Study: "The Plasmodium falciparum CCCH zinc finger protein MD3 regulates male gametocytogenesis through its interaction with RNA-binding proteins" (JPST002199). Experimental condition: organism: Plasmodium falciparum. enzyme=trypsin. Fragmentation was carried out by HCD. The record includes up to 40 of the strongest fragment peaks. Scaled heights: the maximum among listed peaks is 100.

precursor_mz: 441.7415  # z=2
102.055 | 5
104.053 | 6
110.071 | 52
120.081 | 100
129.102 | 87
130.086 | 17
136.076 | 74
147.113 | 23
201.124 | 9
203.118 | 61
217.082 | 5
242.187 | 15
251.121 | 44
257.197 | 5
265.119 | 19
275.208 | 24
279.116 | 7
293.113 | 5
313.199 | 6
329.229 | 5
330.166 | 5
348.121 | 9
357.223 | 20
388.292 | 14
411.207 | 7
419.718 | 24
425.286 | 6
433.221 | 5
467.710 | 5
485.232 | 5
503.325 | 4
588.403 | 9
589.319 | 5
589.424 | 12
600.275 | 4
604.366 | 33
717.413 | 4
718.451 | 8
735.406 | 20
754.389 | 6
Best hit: FMTDIKK 0.99
Monoisotopic mass: 881.4681 Da
Precursor mass error: +0.4 ppm
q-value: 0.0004
Peak identities:
104.05 immonium M
120.08 immonium F
129.10 y1-H2O
130.09 y1-NH3
147.11 y1
251.12 a2
257.20 y2-H2O
275.21 y2
279.12 b2
330.17 internal TDI
348.12 internal MTD
388.29 y3
604.37 y5
735.41 y6